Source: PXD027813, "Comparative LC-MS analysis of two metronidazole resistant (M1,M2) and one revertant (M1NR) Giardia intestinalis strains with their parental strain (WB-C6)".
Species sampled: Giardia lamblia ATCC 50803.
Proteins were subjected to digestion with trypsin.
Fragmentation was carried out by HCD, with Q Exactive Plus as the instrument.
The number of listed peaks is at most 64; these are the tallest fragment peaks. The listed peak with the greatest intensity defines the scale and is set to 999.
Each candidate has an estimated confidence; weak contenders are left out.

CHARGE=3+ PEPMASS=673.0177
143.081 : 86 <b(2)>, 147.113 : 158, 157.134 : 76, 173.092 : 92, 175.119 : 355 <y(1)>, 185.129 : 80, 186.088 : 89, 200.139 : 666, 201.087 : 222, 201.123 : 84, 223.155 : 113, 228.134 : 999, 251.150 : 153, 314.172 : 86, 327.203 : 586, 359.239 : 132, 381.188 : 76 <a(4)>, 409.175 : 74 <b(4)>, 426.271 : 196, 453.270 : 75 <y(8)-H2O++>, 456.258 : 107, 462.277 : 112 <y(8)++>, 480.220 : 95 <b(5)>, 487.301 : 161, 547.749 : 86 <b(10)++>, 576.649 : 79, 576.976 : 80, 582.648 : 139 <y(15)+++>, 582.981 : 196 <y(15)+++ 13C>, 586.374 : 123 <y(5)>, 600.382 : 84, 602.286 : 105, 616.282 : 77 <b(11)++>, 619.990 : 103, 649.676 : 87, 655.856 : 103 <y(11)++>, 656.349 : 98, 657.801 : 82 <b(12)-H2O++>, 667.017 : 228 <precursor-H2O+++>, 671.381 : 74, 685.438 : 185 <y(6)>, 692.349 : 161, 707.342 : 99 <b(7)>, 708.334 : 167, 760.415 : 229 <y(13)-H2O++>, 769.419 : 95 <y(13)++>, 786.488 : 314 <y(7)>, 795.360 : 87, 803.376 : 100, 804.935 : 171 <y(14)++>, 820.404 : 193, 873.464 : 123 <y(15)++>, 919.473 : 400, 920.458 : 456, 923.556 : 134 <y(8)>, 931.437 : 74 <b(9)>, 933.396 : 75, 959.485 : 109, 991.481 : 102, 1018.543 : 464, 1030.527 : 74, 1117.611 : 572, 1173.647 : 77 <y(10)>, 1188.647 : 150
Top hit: AAEHANLHSYHTVANLIR
Certainty: confident
Modified residues: none
Formula: C88H137N29O26
Theoretical neutral mass: 2016.0290 Da
Bond coverage: 12 of 17
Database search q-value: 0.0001